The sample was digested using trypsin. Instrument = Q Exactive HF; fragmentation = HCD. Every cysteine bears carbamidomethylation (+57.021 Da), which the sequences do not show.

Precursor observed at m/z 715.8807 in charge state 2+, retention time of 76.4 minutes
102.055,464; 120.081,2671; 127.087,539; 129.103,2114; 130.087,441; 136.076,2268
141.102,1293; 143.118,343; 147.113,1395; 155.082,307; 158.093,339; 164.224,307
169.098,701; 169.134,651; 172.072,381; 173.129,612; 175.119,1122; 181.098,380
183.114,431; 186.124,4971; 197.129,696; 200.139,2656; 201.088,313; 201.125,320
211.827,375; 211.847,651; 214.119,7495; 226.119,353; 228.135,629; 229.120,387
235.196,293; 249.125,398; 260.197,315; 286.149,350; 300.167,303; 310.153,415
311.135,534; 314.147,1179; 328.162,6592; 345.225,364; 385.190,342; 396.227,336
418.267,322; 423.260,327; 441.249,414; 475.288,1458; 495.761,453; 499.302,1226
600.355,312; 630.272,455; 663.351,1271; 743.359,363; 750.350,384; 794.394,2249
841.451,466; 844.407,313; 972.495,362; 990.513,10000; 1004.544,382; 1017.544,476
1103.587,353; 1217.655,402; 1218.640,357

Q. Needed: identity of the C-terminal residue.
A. Lysine (K)

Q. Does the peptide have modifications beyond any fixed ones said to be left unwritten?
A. No modifications to list.

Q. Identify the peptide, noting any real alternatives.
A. NVNIPVMGMGGITK
How sure: confident, 98%

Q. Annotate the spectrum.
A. 990.513 y(10) | 214.119 b(2) | 328.162 b(3) | 186.124 a(2) | 200.139 NI-CO internal | 794.394 y(8) | 129.103 y(1)-H2O | 475.288 y(5) | 147.113 y(1) | 663.351 y(7) | 197.129 PV internal | 169.134 PV-CO internal | 228.135 NI internal | 311.135 b(3)-NH3 | 495.761 y(10) 2+ | 130.087 y(1)-NH3 | 310.153 b(3)-H2O | 441.249 b(4) | 972.495 y(10)-H2O | 1103.587 y(11) | 385.190 PVMG internal | 418.267 y(4) | 300.167 a(3)